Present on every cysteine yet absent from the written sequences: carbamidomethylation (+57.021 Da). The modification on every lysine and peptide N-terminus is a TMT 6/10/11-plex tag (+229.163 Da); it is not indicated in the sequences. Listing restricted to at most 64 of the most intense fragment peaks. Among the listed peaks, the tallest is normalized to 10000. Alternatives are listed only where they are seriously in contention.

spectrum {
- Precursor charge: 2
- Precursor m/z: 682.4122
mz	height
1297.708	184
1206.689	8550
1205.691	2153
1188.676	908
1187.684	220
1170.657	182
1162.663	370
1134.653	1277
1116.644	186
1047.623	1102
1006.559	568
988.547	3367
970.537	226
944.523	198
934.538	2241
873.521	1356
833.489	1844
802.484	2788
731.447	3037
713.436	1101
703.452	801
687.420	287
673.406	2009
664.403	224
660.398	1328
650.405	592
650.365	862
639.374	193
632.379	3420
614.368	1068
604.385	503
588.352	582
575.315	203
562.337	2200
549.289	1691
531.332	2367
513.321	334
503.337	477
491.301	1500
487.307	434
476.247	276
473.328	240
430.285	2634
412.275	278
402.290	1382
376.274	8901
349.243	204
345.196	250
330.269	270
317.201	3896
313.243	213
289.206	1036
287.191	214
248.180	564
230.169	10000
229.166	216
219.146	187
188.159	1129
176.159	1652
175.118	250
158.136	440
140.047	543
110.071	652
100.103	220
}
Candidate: SLTTVAADK
Confidence in the match: 0.99
Alternative assignments: none
Modifications: only the fixed ones | Theoretical neutral mass: 1362.8124 Da | Precursor error: -1.9 ppm | Bonds covered: 8 of 8 | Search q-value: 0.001 | Order taken from the database: none
Identified fragments:
230.17	whole tag
376.27	y1
317.20	b1
632.38	b4
988.55	b8
731.45	b5
802.48	b6
430.29	b2
531.33	b3
934.54	y7
562.34	y3
673.41	precursor-H2O^2+
833.49	y6
491.30	y2
402.29	a2
873.52	b7
1047.62	y8
713.44	b5-H2O
614.37	b4-H2O
289.21	a1
703.45	a5
604.39	a4
503.34	a3
513.32	b3-H2O
412.28	b2-H2O
970.54	b8-H2O

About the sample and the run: The sample was taken from Nematostella vectensis. Experimental condition: material: decellularized mesoglea (extracellular matrix). The enzyme used for digestion was trypsin. Tandem mass spectra were obtained on Q Exactive.